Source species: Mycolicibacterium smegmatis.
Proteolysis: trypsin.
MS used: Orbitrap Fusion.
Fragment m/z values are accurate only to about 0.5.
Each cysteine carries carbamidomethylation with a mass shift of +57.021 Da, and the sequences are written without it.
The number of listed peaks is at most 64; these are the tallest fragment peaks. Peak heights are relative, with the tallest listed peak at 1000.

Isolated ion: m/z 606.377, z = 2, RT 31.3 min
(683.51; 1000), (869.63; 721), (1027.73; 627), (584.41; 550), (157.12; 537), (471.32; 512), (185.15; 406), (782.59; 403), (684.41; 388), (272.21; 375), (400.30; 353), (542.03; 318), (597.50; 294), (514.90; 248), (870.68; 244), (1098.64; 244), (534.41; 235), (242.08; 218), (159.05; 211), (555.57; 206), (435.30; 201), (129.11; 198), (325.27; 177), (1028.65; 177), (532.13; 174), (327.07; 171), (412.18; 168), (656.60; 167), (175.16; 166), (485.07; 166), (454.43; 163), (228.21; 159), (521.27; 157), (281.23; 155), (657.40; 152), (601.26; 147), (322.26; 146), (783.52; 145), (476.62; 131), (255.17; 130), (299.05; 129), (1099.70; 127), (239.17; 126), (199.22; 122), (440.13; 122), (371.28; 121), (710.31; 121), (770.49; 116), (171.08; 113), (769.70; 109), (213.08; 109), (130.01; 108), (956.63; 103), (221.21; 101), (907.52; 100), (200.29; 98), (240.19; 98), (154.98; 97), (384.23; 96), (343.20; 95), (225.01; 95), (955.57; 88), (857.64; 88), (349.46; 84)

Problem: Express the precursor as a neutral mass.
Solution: Evaluating 2 × (m/z − 1.00728) gives 1210.739 Da.

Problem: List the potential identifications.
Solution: LAGTSVVLAKPR, probability 99%

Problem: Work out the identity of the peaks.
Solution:
157.12: a2
175.16: y1
185.15: b2
242.08: b3
255.17: y2-NH3
272.21: y2
325.27: b4-H2O
343.20: b4
400.30: y3
412.18: b5-H2O
435.30: y8++
471.32: y4
584.41: y5
597.50: prec-H2O++
683.51: y6
684.41: y6 13C
782.59: y7
783.52: y7 13C
869.63: y8
870.68: y8 13C
1027.73: y10
1028.65: y10 13C
1098.64: y11
1099.70: y11 13C

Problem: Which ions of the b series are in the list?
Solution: b2, b3 and b4.

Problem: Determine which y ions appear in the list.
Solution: y1, y2, y3, y4, y5, y6, y7, y8, y10 and y11.

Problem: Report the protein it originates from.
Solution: Peptidyl-tRNA hydrolase (pth, A0R3D3), residues 55 to 66.